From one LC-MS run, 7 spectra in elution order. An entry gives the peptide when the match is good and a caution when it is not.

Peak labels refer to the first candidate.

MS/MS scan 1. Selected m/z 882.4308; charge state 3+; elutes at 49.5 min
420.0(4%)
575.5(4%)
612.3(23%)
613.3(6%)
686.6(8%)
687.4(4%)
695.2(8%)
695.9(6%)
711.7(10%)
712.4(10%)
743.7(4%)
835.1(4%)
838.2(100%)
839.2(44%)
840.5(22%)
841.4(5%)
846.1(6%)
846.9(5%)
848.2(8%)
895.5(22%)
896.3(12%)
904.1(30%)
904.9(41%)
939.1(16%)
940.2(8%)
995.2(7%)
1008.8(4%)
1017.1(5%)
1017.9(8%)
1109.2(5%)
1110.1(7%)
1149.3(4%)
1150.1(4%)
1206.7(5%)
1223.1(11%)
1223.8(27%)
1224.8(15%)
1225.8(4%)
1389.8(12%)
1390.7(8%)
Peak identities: -
ID: none found

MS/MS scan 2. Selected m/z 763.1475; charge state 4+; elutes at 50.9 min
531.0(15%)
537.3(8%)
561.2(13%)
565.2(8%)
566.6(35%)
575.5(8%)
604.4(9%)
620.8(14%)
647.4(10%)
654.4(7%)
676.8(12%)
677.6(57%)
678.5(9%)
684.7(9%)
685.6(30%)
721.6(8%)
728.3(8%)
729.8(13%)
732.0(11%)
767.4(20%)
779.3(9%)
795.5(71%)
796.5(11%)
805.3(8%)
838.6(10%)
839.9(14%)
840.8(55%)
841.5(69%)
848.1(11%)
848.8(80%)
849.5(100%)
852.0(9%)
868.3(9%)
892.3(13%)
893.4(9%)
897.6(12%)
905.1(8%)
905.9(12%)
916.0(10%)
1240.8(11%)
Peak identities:
566.6  y12+++
575.5  y5+
604.4  y8++ or y13+++
654.4  b3+
677.6  b9++
728.3  y16+++
767.4  b4+
848.8  y12++ or b12-H2O++
868.3  b5+
905.9  y13++
1240.8  b8+
ID: (+304.21)-YADLTEDQLP(+15.99)SC(+57.02)ESLK(+304.21)DTIAR
Probability: 30%
Could also be: -

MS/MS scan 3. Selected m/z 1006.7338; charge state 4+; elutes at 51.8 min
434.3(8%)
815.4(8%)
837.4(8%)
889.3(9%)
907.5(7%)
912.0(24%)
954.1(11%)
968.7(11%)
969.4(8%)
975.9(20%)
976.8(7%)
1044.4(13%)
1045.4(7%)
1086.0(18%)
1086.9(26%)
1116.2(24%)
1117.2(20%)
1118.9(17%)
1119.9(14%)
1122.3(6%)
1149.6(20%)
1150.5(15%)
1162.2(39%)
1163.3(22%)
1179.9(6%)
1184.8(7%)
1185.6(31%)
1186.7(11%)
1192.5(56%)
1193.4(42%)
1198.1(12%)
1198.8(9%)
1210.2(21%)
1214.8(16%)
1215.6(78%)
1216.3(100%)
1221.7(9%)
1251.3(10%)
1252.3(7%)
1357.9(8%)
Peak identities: -
ID: no peptide assigned

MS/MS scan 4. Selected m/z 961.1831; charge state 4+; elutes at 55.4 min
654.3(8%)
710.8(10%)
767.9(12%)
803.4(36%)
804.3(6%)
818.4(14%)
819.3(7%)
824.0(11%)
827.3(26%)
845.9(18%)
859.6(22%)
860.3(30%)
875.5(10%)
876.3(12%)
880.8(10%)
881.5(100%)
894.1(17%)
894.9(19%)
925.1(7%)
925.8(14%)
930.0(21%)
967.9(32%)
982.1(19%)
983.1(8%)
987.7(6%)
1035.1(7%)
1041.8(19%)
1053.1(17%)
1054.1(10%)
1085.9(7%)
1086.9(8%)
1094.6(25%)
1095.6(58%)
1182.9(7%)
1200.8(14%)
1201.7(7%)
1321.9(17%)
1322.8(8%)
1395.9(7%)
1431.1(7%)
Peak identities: -
ID: no reliable match

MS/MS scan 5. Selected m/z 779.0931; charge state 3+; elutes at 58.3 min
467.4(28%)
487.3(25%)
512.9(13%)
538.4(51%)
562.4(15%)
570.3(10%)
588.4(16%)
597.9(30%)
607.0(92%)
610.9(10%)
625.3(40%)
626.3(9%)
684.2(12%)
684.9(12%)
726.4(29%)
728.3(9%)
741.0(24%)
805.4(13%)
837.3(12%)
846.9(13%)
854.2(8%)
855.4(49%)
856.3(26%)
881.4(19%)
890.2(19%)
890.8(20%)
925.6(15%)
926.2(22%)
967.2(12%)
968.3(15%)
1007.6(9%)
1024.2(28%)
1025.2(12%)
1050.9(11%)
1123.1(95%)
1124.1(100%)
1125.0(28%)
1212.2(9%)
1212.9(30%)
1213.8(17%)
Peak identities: -
ID: unknown

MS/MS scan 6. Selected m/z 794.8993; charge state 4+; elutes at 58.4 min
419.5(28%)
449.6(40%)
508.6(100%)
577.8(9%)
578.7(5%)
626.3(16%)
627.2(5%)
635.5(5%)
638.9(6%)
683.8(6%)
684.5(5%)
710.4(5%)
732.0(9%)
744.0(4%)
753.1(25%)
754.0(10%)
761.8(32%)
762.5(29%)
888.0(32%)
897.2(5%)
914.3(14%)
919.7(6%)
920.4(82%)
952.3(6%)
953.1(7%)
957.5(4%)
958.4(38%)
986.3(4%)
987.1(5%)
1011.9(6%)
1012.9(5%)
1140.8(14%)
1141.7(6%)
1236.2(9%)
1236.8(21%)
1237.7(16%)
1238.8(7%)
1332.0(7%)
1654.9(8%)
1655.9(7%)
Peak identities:
419.5  b1+
449.6  y8++
508.6  y14+++
577.8  y11++
635.5  y12++
638.9  y17+++
710.4  y6-NH3+
753.1  y14-H2O++
761.8  y14++
888.0  y24+++
914.3  y25-H2O+++
920.4  y25+++
957.5  y17++
1140.8  b18++
1654.9  b12+
1655.9  b12+ 13C
ID: (+304.21)-NPPGFAFVEFEDPRDAADAVRELD(-18.01)GR
Probability: 25%
Could also be: (+304.21)-NPPGFAFVEFEDPRDAADAVRE(-18.01)LDGR [10%]

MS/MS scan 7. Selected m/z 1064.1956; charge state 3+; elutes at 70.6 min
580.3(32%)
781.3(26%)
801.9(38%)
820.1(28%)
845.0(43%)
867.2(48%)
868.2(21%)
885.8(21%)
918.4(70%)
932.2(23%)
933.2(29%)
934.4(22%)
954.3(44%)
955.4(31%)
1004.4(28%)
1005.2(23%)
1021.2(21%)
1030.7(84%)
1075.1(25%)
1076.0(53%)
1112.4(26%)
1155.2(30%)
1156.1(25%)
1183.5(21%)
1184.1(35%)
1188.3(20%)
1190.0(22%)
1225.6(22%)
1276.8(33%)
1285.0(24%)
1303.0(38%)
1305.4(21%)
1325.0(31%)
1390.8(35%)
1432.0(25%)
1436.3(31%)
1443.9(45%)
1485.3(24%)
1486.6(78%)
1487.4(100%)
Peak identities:
580.3  y2+
867.2  y5+
868.2  y5+ 13C
918.4  b12++
954.3  y6+
955.4  y6+ 13C
1004.4  b14++
1075.1  y17-H2O++ or b16++
1112.4  y8+
1183.5  y9+
1225.6  y20++
ID: (+304.21)-LC(+57.02)YVALDFEQEM(+31.99)ATAASSSSLEK(+304.21)
Probability: 35%
Could also be: -

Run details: Taxon: Rattus rattus. Proteins were cut into peptides with trypsin. Peptides were fragmented with CID and the spectra were recorded on LTQ Orbitrap Velos. Fragment tolerance: 0.5 m/z.